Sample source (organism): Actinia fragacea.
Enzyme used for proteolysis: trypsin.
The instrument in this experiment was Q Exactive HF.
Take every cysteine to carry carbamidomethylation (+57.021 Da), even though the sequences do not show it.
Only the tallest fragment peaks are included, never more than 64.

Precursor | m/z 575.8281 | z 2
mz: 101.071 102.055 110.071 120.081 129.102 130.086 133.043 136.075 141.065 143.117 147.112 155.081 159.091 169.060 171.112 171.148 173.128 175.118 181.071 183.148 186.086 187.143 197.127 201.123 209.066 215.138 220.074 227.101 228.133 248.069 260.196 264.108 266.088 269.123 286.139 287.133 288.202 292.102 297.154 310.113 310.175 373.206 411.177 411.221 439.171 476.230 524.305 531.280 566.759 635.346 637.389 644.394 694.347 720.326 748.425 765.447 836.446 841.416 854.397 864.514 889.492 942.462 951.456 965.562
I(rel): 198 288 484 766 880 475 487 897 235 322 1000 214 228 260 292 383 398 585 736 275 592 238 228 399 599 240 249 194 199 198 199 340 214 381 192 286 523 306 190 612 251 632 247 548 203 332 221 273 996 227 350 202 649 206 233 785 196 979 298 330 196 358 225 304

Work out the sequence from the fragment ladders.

Converting the precursor at m/z 575.8281 (2+) to neutral mass gives 1149.642 Da.

y series, reading in from the C-terminus, initial value water plus a proton (19.018):
y1 147.112: +128.094 = K
y2 310.175: +163.063 = Y
y3 411.221: +101.046 = T
y4 524.305: +113.084 = L/I
y5 637.389: +113.084 = L/I
y6 765.447: +128.058 = Q
y7 864.514: +99.067 = V
y8 965.562: +101.048 = T
From the final y ion to the whole peptide (MH+): 185.09 = a gap that could be A + N, or G + Q

For the b series, read from the N-terminus and start from a proton (1.007):
b2 186.086: +185.079 = a gap that could be A + N, or G + Q
b3 287.133: +101.047 = T

So far the sequence reads [185.079 Da]TVQLLTYK, with masses in place of the unread parts. L stands for leucine or isoleucine, which have the same mass.

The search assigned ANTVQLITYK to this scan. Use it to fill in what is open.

Gap 185.079 -> AN (185.080)
Peptide mass: 1149.639 Da (calculated).

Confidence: 99%
Peak labels: 147.112 [y_1], 136.075 [immonium Y], 129.102 [y_1-H2O], 765.447 [y_6], 186.086 [b_2], 411.221 [y_3], 130.086 [y_1-NH3], 269.123 [b_3-H2O], 637.389 [y_5], 864.514 [y_7], 965.562 [y_8], 287.133 [b_3], 169.060 [b_2-NH3], 310.175 [y_2], 748.425 [y_6-NH3], 524.305 [y_4], 101.071 [immonium Q]